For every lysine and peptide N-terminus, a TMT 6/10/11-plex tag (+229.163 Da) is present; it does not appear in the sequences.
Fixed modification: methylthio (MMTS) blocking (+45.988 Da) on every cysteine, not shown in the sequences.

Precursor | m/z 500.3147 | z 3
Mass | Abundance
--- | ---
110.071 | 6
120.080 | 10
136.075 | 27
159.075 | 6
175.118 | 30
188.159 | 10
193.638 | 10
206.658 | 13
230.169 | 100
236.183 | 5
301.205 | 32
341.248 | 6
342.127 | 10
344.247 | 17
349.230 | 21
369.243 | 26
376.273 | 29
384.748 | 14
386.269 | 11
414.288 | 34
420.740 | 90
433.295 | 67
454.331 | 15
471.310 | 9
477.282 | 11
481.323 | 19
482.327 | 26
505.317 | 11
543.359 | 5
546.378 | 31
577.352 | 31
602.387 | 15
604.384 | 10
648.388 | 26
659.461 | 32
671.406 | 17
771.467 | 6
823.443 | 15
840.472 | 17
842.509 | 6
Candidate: RIPEDILGK
Match confidence: 0.99
Modifications: only the fixed ones
Molecular formula: C62[13C]8H121N15[15N]2O18
Calculated monoisotopic mass: 1497.9285 Da
Mass error: -4.1 ppm
Share of listed intensity explained: 51%
Backbone bonds with an ion: 5 of 8
Measured neutral mass: 1497.922 Da
Fragment matches:
mz,ion
376.273,y1+
433.295,y2+
546.378,y3+
659.461,y4+
386.269,b1+
193.638,b1++
840.472,b5+
420.740,b5++
477.282,b6++
482.327,b2-NH3+
823.443,b5-NH3+
342.127,PED internal
230.169,tag ion

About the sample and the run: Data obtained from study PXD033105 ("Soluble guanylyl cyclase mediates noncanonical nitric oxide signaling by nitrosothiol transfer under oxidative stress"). Organisms in this study: Mus musculus and Rattus norvegicus. The peptides result from digestion with trypsin. Recorded on Q Exactive HF.